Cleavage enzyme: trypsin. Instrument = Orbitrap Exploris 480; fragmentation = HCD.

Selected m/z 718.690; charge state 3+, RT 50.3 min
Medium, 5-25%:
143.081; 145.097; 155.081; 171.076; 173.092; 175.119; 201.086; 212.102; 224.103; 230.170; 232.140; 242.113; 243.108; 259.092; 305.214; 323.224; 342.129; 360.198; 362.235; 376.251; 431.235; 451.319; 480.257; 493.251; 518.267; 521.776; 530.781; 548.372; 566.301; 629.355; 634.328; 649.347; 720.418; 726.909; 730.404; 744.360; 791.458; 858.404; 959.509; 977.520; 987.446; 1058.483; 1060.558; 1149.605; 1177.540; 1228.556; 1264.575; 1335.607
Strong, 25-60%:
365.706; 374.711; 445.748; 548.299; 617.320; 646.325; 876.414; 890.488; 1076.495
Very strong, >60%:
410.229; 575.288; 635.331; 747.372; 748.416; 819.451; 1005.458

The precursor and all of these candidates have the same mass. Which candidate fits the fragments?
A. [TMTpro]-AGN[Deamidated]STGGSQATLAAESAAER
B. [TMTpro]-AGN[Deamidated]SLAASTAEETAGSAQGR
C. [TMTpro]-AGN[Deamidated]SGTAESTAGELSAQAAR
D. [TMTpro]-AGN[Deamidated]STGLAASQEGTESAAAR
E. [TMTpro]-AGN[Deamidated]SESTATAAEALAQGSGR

Answer B: [TMTpro]-AGN[Deamidated]SLAASTAEETAGSAQGR. Matched b and y fragment ions: 4 for A, 22 for B, 4 for C, 6 for D and 9 for E.

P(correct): 98%
Marked peaks:
b5	748.416
y6	575.288
b4	635.331
b6	819.451
y8	747.372
y10	1005.458
y7	646.325
y9	876.414
b7	890.488
y11	1076.495
b4-H2O	617.320
b3	548.299
y5	518.267
y1	175.119
y2	232.140
y12	1177.540
y13	1264.575
b8-H2O	959.509
TA internal	173.092
cleaved tag	305.214
y4	431.235
AE internal	201.086
b8	977.520
b1	376.251
AA internal	143.081
y9-H2O	858.404
y3	360.198
y10-H2O	987.446
b9-H2O	1060.558
b10	1149.605
a5	720.418
TA-H2O internal	155.081
y14	1335.607
b5-H2O	730.404
y11-H2O	1058.483
EE internal	259.092
TA-CO internal	145.097
a6	791.458